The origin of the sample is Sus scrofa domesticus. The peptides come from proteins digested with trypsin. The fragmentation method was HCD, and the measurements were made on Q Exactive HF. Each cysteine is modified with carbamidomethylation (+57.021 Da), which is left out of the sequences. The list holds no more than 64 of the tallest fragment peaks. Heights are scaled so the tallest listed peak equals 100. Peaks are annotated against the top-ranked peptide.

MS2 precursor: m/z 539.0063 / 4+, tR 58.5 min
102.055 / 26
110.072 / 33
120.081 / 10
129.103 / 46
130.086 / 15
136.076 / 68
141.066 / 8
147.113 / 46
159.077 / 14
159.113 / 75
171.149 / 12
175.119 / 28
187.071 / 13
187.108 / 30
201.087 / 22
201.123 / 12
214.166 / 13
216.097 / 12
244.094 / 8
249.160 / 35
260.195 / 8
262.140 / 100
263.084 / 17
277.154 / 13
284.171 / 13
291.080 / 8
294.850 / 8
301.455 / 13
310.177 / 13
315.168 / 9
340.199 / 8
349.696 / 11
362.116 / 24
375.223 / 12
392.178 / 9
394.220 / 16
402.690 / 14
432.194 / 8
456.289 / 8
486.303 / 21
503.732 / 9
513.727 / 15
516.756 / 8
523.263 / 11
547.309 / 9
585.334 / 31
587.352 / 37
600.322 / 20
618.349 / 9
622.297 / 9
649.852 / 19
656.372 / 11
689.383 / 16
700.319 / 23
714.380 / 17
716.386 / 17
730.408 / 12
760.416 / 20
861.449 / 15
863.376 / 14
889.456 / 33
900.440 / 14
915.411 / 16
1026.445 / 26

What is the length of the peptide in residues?
Its length is 18 residues.

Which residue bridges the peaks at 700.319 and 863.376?
With a residue mass of 163.063, tyrosine (Y) matches the gap of 163.057.

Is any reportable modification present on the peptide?
Nope.

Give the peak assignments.
147.113 y1, 284.171 y2, 700.319 y5, 863.376 y6, 432.194 y6²⁺, 1026.445 y7, 513.727 y7²⁺, 201.123 b2, 456.289 b4, 585.334 b5, 656.372 b6, 900.440 b8, 129.103 y1-H2O, 130.086 y1-NH3, 394.220 y3-H2O, 523.263 y4-NH3, 340.199 b3-NH3, 244.094 internal DAG, 102.055 imm E, 110.072 imm H, 136.076 imm Y

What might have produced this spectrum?
#1 ISRVEAEDAGVYYCQQHK: very strong

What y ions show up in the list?
y1, y2, y5, y6 and y7.

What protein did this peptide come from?
Ig-like domain-containing protein (A0A4X1SL55), residues 123 to 140; it is shared, with other genes numbering 3.

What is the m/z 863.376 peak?
Assignment for m/z 863.376: y6, i.e. the last 6 residues (YCQQHK), charge 1+.

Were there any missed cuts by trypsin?
The missed-cleavage count is 1, with no cut after R3.